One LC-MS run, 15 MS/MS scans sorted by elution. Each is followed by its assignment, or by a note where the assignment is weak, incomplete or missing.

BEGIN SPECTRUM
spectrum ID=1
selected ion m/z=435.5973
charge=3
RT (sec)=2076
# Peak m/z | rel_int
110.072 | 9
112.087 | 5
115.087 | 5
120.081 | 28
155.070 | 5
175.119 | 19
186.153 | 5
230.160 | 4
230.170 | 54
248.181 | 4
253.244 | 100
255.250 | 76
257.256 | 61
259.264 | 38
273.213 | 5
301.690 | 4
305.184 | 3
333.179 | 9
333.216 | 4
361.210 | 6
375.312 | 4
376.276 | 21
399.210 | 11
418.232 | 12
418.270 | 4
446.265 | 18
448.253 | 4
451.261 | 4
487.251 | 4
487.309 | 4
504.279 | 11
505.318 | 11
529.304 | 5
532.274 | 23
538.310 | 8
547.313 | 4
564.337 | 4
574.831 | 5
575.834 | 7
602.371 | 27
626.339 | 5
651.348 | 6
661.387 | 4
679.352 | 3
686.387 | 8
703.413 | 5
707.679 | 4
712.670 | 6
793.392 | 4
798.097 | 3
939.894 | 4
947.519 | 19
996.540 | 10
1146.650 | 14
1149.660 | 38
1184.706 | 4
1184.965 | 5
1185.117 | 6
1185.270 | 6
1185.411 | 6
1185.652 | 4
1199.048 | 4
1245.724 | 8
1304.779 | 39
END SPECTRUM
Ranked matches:
- [+229.1629]-CLTRPEK[+229.1629] (85%)
Identified fragments: 230.17 is tag ion | 1304.78 is prec+ | 602.37 is y3+ | 376.28 is y1+ | 446.27 is b2+ | 505.32 is y2+ | 333.18 is b1+ | 686.39 is b4-NH3+ | 112.09 is immonium R-NH3 | 529.30 is b3-H2O+ | 703.41 is b4+ | 301.69 is y3++ | 487.31 is y2-H2O+ | 418.27 is a2+ | 547.31 is b3+ | 305.18 is a1+

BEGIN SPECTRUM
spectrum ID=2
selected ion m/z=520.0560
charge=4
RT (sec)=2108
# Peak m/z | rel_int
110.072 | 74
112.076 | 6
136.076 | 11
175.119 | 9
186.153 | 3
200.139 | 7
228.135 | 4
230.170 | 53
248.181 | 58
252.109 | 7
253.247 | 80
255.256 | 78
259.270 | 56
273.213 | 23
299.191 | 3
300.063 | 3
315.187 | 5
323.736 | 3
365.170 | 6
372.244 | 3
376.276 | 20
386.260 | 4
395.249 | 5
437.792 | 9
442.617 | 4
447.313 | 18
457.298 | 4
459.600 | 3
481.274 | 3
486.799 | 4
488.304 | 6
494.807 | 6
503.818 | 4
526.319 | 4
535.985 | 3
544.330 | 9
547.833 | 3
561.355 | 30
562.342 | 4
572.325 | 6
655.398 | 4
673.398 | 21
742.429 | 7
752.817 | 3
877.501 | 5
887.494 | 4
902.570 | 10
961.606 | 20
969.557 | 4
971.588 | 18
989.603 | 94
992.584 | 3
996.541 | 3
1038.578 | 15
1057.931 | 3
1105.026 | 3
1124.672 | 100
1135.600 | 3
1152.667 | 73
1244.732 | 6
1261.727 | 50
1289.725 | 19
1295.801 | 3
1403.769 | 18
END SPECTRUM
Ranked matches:
- (+229.16)-K(+229.16)S(+27.99)SISYHNINAK(+229.16) (75%)
- (+229.16)-K(+229.16)SS(+27.99)ISYHNINAK(+229.16) (10%)
These differ only in where the modification sits.
Identified fragments for the first candidate: 1124.67 is a6+ | 989.60 is b5+ | 110.07 is immonium H | 1152.67 is b6+ | 230.17 is tag ion | 1261.73 is a7+ | 561.36 is y3+ | 376.28 is y1+ | 961.61 is a5+ | 1289.73 is b7+ | 971.59 is b5-H2O+ | 1403.77 is b8+ | 447.31 is y2+ | 136.08 is immonium Y | 902.57 is b4+ | 544.33 is y3-NH3+ | 395.25 is b3++

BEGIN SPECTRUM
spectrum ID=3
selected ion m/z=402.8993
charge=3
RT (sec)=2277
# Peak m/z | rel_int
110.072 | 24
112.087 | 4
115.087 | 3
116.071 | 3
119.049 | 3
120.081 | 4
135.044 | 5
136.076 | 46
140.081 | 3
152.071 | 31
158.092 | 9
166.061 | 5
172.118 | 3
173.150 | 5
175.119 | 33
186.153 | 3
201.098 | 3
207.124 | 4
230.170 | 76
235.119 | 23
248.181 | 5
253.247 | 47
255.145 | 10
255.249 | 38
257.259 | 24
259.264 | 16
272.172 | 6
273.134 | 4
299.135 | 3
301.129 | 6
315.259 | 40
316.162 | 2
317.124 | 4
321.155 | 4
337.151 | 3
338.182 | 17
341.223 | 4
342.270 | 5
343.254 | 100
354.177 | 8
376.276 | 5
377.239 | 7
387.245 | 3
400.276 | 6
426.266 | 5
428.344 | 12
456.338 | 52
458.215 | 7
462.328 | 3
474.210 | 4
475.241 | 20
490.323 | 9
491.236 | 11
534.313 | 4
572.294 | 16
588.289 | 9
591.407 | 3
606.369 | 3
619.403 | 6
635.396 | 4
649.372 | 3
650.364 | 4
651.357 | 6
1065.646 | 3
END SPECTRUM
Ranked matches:
- (+229.16)-LLYP(+15.99)HYR (45%)
- (+229.16)-LLYPH(+15.99)YR (20%)
These differ only in where the modification sits.
Identified fragments for the first candidate: 343.25 is b1+ | 230.17 is tag ion | 456.34 is b2+ | 136.08 is immonium Y | 315.26 is a1+ | 175.12 is y1+ | 110.07 is immonium H | 475.24 is y3+ | 338.18 is y2+ | 428.34 is a2+ | 588.29 is y4+ | 158.09 is y1-NH3+ | 458.22 is y3-NH3+ | 301.13 is int. HY | 619.40 is b3+ | 112.09 is immonium R-NH3 | 273.13 is int. HY-CO | 321.16 is y2-NH3+ | 591.41 is a3+

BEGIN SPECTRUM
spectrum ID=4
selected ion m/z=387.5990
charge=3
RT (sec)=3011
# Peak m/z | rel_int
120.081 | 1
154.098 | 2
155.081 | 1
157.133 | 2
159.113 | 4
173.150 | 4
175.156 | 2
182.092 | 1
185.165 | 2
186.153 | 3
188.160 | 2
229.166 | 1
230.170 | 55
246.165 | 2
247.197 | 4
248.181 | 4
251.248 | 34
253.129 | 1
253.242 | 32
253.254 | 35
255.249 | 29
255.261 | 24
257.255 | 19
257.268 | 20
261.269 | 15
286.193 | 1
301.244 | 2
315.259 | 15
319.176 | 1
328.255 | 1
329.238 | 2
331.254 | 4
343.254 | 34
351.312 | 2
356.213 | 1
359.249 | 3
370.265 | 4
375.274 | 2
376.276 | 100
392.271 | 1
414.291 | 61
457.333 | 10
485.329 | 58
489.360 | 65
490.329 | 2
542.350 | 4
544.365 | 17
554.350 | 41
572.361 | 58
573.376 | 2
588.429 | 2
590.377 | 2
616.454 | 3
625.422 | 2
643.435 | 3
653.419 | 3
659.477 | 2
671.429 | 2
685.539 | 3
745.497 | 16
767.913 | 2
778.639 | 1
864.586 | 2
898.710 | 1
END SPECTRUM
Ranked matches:
- (+229.16)-LAASVLK(+229.16) with an M+1 precursor (99%)
Identified fragments: 376.28 is y1+ | 489.36 is y2+ | 414.29 is b2+ | 572.36 is b4+ | 485.33 is b3+ | 230.17 is tag ion | 554.35 is b4-H2O+ | 343.25 is b1+ | 544.37 is a4+ | 315.26 is a1+ | 457.33 is a3+ | 643.44 is a5+ | 359.25 is y1-NH3+ | 653.42 is b5-H2O+ | 671.43 is b5+ | 588.43 is y3+

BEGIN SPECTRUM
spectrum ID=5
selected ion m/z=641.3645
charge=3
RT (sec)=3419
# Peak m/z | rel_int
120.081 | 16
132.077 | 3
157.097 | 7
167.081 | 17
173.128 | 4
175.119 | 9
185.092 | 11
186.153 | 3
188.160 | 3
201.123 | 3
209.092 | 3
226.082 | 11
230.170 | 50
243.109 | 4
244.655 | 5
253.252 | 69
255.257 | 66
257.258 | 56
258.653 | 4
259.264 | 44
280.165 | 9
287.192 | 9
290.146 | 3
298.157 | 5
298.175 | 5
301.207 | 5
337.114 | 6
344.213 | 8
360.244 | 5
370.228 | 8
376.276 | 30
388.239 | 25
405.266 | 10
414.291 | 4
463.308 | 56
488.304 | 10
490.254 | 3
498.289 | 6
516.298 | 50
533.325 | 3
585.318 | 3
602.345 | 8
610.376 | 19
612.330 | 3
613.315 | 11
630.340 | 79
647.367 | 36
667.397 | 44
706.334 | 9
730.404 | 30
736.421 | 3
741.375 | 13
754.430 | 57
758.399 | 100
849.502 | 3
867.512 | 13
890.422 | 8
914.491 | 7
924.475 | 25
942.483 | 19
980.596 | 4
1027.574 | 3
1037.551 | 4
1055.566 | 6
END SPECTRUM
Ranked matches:
- (+229.16)-GTQNQPSLLSGFSK(+229.16) (99%)
Identified fragments: 758.40 is b5+ | 630.34 is b4+ | 754.43 is y5+ | 463.31 is y2+ | 516.30 is b3+ | 230.17 is tag ion | 667.40 is y4+ | 730.40 is a5+ | 376.28 is y1+ | 388.24 is b2+ | 924.48 is b7-H2O+ | 610.38 is y3+ | 942.48 is b7+ | 167.08 is int. PS-H2O | 120.08 is immonium F | 867.51 is y6+ | 741.38 is b5-NH3+ | 185.09 is int. PS | 613.32 is b4-NH3+ | 488.30 is a3+ | 287.19 is b1+ | 280.17 is int. PSL-H2O | 602.35 is a4+ | 370.23 is b2-H2O+ | 914.49 is a7+ | 157.10 is int. PS-CO | 1055.57 is b8+ | 498.29 is b3-H2O+ | 360.24 is a2+ | 298.18 is int. PSL | 980.60 is y7+ | 243.11 is int. QN | 1037.55 is b8-H2O+ | 173.13 is int. SL-CO | 201.12 is int. SL | 1027.57 is a8+ | 736.42 is y5-H2O+ | 849.50 is y6-H2O+ | 612.33 is b4-H2O+

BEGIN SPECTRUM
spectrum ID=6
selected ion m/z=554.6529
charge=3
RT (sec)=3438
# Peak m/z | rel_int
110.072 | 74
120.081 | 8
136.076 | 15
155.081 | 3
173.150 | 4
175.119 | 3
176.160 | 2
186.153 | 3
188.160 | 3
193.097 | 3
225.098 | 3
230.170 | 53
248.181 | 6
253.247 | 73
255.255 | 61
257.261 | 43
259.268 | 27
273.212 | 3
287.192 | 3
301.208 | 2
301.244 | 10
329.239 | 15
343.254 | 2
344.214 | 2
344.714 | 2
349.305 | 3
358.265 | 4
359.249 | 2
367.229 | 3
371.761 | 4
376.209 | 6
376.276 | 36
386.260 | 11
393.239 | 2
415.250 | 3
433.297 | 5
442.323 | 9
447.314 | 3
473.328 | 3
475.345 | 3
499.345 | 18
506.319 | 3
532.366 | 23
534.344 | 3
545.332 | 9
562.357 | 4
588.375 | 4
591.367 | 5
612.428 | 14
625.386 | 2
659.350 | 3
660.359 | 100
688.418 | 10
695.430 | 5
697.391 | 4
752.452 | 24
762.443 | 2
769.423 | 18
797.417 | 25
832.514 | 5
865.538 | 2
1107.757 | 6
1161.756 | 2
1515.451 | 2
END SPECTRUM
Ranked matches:
- [+229.1629]-VICDHLGYGVK[+229.1629] (90%)
Identified fragments: 660.36 is b4+ | 110.07 is immonium H | 230.17 is tag ion | 376.28 is y1+ | 797.42 is b5+ | 752.45 is y5+ | 532.37 is y3+ | 769.42 is a5+ | 329.24 is b1+ | 136.08 is immonium Y | 301.24 is a1+ | 442.32 is b2+ | 545.33 is b3+ | 695.43 is y4+ | 358.27 is y1-H2O+ | 475.35 is y2+ | 865.54 is y6+ | 359.25 is y1-NH3+

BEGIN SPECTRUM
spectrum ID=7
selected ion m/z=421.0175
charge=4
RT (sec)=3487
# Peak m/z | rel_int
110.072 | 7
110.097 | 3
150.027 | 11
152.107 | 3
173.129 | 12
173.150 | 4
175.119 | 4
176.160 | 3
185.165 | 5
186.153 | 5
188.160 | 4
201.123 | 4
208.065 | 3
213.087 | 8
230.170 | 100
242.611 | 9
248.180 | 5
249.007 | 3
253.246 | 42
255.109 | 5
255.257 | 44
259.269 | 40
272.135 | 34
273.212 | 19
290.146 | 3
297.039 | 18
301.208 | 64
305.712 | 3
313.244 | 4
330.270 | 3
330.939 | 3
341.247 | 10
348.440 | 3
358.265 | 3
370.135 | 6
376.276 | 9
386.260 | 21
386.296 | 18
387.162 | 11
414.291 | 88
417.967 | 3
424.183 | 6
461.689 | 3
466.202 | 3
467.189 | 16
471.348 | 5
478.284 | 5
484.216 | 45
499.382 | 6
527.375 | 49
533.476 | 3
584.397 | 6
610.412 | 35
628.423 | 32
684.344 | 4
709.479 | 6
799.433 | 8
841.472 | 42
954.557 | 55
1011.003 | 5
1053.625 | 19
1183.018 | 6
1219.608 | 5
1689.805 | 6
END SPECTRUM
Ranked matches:
- (+229.16)-AILTVLK(+229.16)PDD(-18.01)R (90%)
Identified fragments: 230.17 is tag ion | 414.29 is b2+ | 301.21 is b1+ | 954.56 is y6+ | 527.38 is b3+ | 484.22 is y4+ | 841.47 is y5+ | 610.41 is b4-H2O+ | 272.14 is y2+ | 628.42 is b4+ | 273.21 is a1+ | 1053.63 is y7+ | 386.30 is a2+ | 467.19 is y4-NH3+ | 173.13 is int. TV-CO | 387.16 is y3+ | 242.61 is y4++ | 213.09 is int. PD | 499.38 is a3+ | 709.48 is b5-H2O+ | 370.14 is y3-NH3+ | 255.11 is y2-NH3+ | 471.35 is int. LK(+229.16) | 175.12 is y1+ | 201.12 is int. TV | 466.20 is y4-H2O+

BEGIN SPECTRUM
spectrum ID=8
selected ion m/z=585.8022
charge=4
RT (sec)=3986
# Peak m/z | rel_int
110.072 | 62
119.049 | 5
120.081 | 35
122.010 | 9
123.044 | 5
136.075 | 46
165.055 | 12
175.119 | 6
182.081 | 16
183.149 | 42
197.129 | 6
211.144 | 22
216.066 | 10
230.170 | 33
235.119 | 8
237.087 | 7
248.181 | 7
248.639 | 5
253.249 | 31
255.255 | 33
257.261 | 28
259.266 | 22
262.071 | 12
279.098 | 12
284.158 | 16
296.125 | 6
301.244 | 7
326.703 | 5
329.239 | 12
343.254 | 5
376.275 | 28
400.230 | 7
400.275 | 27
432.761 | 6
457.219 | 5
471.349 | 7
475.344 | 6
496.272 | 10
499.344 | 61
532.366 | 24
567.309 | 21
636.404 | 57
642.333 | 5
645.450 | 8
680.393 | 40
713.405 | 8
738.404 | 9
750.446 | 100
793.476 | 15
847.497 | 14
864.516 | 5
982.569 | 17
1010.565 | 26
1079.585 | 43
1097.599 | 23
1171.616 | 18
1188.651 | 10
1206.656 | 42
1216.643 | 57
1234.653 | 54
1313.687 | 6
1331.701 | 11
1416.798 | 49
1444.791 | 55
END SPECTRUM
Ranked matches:
- [+229.1629]-VAVHNPYSHPLPIC[+45.9877]QINY (90%)
Identified fragments: 750.45 is b5+ | 110.07 is immonium H | 499.34 is b3+ | 1216.64 is b9-H2O+ | 636.40 is b4+ | 1444.79 is b11+ | 1234.65 is b9+ | 1416.80 is a11+ | 136.08 is immonium Y | 1079.59 is b8-H2O+ | 1206.66 is a9+ | 183.15 is int. PL-CO | 230.17 is tag ion | 400.28 is b2+ | 1010.57 is b7+ | 1097.60 is b8+ | 211.14 is int. PL | 982.57 is a7+ | 182.08 is y1+ | 847.50 is b6+ | 279.10 is y2-NH3+ | 329.24 is b1+ | 1331.70 is b10+ | 235.12 is int. HP | 471.35 is a3+ | 301.24 is a1+ | 1313.69 is b10-H2O+ | 296.13 is y2+

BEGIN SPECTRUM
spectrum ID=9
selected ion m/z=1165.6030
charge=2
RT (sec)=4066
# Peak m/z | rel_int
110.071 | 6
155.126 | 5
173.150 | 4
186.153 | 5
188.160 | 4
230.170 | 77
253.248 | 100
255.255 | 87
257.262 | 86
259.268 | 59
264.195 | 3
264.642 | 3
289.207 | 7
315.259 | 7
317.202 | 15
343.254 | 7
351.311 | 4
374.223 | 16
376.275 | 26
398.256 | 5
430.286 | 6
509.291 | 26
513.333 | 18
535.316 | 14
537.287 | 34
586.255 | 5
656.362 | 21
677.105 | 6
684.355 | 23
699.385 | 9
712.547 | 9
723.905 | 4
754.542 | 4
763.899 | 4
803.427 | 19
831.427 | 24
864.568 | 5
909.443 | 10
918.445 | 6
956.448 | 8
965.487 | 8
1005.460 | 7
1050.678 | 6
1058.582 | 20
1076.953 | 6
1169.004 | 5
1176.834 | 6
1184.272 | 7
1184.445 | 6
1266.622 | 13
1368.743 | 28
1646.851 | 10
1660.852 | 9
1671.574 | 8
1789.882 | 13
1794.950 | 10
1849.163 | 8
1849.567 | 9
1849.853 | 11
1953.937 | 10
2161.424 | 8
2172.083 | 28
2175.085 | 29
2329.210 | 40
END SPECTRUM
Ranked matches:
- (+229.16)-SGYFFMPNVPSPIEHK(+229.16) and a sodium ion in place of a proton (+21.982 Da), position not fixed by the fragments (90%)
Identified fragments: 230.17 is tag ion | 537.29 is b3+ | 1368.74 is y10+ | 509.29 is a3+ | 376.28 is y1+ | 831.43 is b5+ | 684.36 is b4+ | 656.36 is a4+ | 1058.58 is y7+ | 803.43 is a5+ | 513.33 is y2+ | 374.22 is b2+ | 317.20 is b1+ | 1646.85 is y12+ | 289.21 is a1+ | 110.07 is immonium H

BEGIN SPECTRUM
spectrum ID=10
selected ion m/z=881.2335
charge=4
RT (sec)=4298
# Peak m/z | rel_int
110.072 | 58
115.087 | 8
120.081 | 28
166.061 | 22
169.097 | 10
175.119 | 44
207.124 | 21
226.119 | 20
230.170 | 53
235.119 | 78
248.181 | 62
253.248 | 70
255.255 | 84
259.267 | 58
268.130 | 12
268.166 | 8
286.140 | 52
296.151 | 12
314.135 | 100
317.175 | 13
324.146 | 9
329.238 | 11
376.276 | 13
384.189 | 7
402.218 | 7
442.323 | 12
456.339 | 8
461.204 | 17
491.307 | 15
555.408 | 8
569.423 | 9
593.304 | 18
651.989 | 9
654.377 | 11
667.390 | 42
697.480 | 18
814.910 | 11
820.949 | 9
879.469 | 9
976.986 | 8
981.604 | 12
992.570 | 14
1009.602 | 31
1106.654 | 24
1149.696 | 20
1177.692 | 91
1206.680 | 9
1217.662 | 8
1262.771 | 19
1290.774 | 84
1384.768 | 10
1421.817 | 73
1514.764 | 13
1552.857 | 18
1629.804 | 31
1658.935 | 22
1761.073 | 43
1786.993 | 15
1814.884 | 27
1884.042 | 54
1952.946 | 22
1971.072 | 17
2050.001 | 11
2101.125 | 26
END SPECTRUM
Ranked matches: no peptide assigned

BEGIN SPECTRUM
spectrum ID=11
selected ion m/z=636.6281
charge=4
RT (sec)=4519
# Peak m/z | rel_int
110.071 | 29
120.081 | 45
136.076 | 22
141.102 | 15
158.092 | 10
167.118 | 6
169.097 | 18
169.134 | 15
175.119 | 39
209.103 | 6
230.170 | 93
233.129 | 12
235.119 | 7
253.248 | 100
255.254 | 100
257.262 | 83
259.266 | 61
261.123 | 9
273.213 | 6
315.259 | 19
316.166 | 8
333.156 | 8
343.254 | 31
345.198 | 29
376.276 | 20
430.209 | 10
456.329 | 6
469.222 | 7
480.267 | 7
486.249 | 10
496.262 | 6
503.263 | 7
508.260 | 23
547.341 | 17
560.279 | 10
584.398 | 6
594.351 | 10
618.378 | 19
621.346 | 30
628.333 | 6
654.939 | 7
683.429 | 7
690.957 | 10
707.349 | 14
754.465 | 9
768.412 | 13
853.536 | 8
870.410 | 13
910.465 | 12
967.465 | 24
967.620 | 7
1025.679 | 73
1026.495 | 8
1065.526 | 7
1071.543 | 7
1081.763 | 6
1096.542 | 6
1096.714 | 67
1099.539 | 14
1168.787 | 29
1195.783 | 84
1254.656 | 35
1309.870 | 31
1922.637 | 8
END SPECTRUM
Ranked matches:
- (+229.16)-IPIK(+229.16)DAVIAVPPYFGQAER with an M+1 precursor (99%)
Identified fragments: 230.17 is tag ion | 1195.78 is b7+ | 1025.68 is b5+ | 1096.71 is b6+ | 120.08 is immonium F | 175.12 is y1+ | 343.25 is b1+ | 967.47 is y8+ | 136.08 is immonium Y | 315.26 is a1+ | 707.35 is y6+ | 870.41 is y7+ | 158.09 is y1-NH3+ | 560.28 is y5+ | 754.47 is int. PIK(+229.16)DA | 333.16 is int. FGQ | 853.54 is int. PIK(+229.16)DAV | 503.26 is y4+ | 654.94 is b8++ | 683.43 is int. PIK(+229.16)D

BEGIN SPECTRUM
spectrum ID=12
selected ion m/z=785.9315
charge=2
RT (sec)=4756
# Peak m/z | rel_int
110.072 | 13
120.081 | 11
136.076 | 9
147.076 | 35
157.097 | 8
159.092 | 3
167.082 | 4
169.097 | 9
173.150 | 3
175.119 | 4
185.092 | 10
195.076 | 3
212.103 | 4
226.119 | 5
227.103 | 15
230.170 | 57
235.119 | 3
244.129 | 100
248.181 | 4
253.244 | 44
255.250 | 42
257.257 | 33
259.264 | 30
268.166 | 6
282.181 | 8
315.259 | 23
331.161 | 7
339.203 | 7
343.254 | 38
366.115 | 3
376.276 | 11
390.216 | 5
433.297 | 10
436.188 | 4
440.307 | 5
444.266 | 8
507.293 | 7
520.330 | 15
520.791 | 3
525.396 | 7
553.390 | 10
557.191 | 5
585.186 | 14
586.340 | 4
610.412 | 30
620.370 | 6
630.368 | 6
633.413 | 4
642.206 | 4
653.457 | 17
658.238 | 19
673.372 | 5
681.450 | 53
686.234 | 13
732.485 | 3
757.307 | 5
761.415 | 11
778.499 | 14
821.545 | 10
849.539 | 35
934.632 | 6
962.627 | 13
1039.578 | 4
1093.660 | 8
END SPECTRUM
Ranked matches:
- (+229.16)-LPLGAPALMM(+15.99)SPQ (95%)
Identified fragments: 244.13 is y2+ | 230.17 is tag ion | 681.45 is b5+ | 343.25 is b1+ | 849.54 is b7+ | 147.08 is y1+ | 610.41 is b4+ | 315.26 is a1+ | 653.46 is a5+ | 227.10 is y2-NH3+ | 778.50 is b6+ | 962.63 is b8+ | 553.39 is b3+ | 185.09 is int. SP | 821.55 is a7+ | 169.10 is int. AP | 282.18 is int. PAL | 157.10 is int. SP-CO | 1093.66 is b9+ | 331.16 is y3+ | 507.29 is int. PLGAPA | 339.20 is int. PLGA | 525.40 is a3+ | 934.63 is a8+ | 268.17 is int. PLG | 440.31 is b2+ | 226.12 is y2-H2O+ | 167.08 is int. SP-H2O | 366.12 is int. MM(+15.99)S

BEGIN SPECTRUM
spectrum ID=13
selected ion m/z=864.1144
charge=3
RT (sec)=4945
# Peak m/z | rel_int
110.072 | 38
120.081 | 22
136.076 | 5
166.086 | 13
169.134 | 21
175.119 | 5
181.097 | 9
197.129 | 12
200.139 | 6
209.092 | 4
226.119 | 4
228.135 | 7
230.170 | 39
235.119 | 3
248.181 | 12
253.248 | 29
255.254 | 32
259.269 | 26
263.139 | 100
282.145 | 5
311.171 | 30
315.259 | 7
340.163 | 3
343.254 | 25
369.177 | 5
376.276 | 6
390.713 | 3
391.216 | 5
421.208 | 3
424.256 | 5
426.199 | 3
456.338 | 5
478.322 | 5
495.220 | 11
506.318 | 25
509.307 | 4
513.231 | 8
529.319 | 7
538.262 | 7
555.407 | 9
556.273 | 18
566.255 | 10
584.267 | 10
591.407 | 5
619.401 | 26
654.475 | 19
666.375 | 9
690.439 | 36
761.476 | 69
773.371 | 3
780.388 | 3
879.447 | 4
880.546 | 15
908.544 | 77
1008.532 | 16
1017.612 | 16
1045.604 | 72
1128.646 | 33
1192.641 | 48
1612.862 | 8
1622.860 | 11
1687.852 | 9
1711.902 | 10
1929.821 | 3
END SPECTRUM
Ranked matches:
- (+229.16)-LYIAAFHM(+15.99)PPSSGSAPVNLEPF (90%)
Identified fragments: 263.14 is y2+ | 908.54 is b6+ | 1045.60 is b7+ | 761.48 is b5+ | 1192.64 is b8+ | 230.17 is tag ion | 110.07 is immonium H | 690.44 is b4+ | 1128.65 is b8-CH4SO+ | 311.17 is int. PVN | 619.40 is b3+ | 506.32 is b2+ | 343.25 is b1+ | 120.08 is immonium F | 169.13 is int. PV-CO | 1017.61 is a7+ | 880.55 is a6+ | 166.09 is y1+ | 197.13 is int. PV | 1711.90 is b15-CH4SO+ | 513.23 is int. PPSSGS | 315.26 is a1+ | 228.14 is int. NL | 200.14 is int. NL-CO | 136.08 is immonium Y | 282.15 is int. PPS | 591.41 is a3+ | 369.18 is int. PPSS | 424.26 is int. PVNL | 478.32 is a2+ | 879.45 is b15-H2O++ | 426.20 is int. PPSSG

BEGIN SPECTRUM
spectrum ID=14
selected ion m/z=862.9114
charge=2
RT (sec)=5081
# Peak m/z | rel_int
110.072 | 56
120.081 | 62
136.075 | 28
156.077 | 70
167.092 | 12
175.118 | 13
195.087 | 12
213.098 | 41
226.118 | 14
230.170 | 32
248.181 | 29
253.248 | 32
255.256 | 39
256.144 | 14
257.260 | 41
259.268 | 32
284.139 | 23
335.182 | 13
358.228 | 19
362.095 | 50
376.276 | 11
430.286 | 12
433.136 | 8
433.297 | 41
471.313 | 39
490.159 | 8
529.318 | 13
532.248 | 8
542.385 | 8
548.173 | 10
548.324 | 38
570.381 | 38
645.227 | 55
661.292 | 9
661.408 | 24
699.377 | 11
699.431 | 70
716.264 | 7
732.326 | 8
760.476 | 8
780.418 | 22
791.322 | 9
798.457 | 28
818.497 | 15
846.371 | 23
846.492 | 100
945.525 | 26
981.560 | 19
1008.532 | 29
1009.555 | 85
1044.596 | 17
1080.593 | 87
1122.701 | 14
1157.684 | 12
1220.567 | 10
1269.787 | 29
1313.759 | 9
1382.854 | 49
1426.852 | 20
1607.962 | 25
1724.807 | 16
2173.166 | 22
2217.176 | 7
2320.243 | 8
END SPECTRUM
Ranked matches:
- [+229.1629]-GALVEFYAPWC[+45.9877]GH (90%)
Identified fragments: 846.49 is b6+ | 1080.59 is b8+ | 1009.56 is b7+ | 156.08 is y1+ | 120.08 is immonium F | 110.07 is immonium H | 645.23 is y5+ | 362.10 is y3+ | 213.10 is y2+ | 471.31 is b3+ | 570.38 is b4+ | 230.17 is tag ion | 136.08 is immonium Y | 284.14 is int. PW | 981.56 is a7+ | 358.23 is b2+ | 1724.81 is prec+ | 818.50 is a6+ | 256.14 is int. PW-CO | 195.09 is y2-H2O+ | 548.17 is y4+ | 490.16 is int. PWC[+45.9877]G | 433.14 is int. PWC[+45.9877] | 542.39 is a4+ | 716.26 is y6+

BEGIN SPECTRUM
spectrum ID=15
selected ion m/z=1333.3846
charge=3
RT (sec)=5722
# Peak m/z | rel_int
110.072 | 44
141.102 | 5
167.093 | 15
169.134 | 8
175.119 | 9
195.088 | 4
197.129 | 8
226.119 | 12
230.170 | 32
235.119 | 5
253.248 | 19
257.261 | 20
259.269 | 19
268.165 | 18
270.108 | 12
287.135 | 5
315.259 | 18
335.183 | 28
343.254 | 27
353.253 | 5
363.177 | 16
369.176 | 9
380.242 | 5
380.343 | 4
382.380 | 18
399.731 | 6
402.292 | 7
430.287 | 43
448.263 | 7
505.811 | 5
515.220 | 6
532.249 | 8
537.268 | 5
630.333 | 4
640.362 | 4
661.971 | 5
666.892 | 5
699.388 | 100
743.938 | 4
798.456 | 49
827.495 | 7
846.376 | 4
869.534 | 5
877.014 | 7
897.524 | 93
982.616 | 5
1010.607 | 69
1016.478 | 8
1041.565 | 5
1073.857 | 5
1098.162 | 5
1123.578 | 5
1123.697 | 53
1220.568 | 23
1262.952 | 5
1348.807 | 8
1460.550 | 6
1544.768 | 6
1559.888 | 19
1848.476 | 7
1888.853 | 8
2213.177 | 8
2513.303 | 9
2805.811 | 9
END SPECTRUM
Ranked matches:
- (+229.16)-LSPGDVVIIPAGHPVAISAS(+27.99)SNLNLVGFGINAENNQR (10%)
- (+229.16)-LSPGDVVIIPAGHPVAISASS(+27.99)NLNLVGFGINAENNQR (10%)
- (+229.16)-LSPGDVVIIPAGHPVAIS(+27.99)ASSNLNLVGFGINAENNQR (10%)
These differ only in where the modification sits.
Identified fragments for the first candidate: 699.39 is b5+ | 897.52 is b7+ | 1010.61 is b8+ | 1123.70 is b9+ | 798.46 is b6+ | 110.07 is immonium H | 430.29 is b2+ | 230.17 is tag ion | 343.25 is b1+ | 315.26 is a1+ | 268.17 is int. PVA | 363.18 is int. PAGH | 167.09 is int. GH-CO | 270.11 is int. PGD | 226.12 is int. PAG | 2513.30 is y24+ | 175.12 is y1+ | 369.18 is int. PGDV | 197.13 is int. PV | 169.13 is int. PV-CO | 1348.81 is b12+ | 402.29 is a2+ | 1848.48 is b35++ | 877.01 is b16++ | 235.12 is int. HP | 982.62 is a8+ | 869.53 is a7+ | 1123.58 is y21++ | 195.09 is int. GH

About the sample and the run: This one is from Lathyrus oleraceus subsp. oleraceus. Recorded for this sample: material: seed protein isolate. Proteolytic enzyme: trypsin. Analysis was carried out on Q Exactive.